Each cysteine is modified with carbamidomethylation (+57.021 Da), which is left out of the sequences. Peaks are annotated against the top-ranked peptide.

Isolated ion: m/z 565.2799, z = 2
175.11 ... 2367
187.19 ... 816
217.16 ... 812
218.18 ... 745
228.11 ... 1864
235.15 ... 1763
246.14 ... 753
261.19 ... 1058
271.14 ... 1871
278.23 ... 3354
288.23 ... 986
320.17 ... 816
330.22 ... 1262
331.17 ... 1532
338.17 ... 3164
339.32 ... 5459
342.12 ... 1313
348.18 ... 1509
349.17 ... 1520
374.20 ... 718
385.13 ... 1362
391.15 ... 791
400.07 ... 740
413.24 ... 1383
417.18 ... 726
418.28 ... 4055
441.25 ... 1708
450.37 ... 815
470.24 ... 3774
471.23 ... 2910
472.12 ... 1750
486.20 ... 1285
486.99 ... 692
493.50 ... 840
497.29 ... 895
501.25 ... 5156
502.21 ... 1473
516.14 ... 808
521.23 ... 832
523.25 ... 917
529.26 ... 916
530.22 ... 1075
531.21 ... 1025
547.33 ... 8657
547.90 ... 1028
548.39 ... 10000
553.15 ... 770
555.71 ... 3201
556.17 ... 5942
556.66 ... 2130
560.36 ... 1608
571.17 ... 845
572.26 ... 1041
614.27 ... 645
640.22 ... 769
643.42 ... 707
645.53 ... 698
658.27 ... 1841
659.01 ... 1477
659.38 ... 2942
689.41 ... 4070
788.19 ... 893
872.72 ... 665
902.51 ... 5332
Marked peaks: {"175.11": "y1 +R", "246.14": "y2 +A", "560.36": "y5 +AEN", "689.41": "y6 +E", "902.51": "y8 +NV", "228.11": "b2 +VQ", "342.12": "b3 +N", "441.25": "b4 +V", "553.15": "b5-NH3", "413.24": "a4", "556.17": "parent-H2O²⁺"}
Top candidate: VQNVEAENAR (prob. 0.99)
Molecular formula: C45H76N16O18
Monoisotopic mass: 1128.5523 Da
Matched intensity: 22%
Bond coverage: 6 of 9
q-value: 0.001
Species: Prymnesium parvum

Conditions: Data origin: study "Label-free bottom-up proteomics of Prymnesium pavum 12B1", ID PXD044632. Species: Prymnesium parvum. Recorded for this sample: strain: 12B1; material: lyophilized cell pellet; extract: tryptic peptides (urea/SDS lysate). enzyme=trypsin. For these measurements the instrument was Orbitrap Fusion and fragmentation was done by CID. Fragment masses are of low resolution, good to about 0.5 m/z.